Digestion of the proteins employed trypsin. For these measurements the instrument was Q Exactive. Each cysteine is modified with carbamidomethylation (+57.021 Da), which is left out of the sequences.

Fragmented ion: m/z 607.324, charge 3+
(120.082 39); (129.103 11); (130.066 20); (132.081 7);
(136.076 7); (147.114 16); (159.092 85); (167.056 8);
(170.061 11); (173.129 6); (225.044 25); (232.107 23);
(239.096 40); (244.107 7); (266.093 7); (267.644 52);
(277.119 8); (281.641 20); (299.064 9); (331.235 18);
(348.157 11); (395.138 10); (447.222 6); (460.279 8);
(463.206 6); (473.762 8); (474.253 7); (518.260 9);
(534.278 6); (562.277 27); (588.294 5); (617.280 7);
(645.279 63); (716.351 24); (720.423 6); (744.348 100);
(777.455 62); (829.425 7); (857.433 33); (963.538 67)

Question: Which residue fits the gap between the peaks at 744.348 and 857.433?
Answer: Delta = 113.085; match: leucine or isoleucine (L/I) (residue mass 113.084).

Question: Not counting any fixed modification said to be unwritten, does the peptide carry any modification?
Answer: Yes, record cyclisation to pyroglutamate on the N-terminus.

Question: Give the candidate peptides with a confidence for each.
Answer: (pyro)-QAPGGHNVIWGLFEALK
Estimated probability: 99%

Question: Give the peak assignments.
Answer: 120.082 = imm. F | 129.103 = y1-H2O | 147.114 = y1 | 159.092 = imm. W | 277.119 = internal-FE | 331.235 = y3 | 348.157 = internal-FEA | 460.279 = y4 | 463.206 = internal-PGGHN | 473.762 = y8-NH3++ | 562.277 = internal-PGGHNV | 617.280 = a7 | 645.279 = b7 | 716.351 = a8 | 744.348 = b8 | 777.455 = y7 | 857.433 = b9 | 963.538 = y8

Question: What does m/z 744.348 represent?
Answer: m/z 744.348 is b8: the first 8 residues (QAPGGHNV), charge 1+.

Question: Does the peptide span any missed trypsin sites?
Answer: No, none.

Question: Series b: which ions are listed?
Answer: b7, b8 and b9.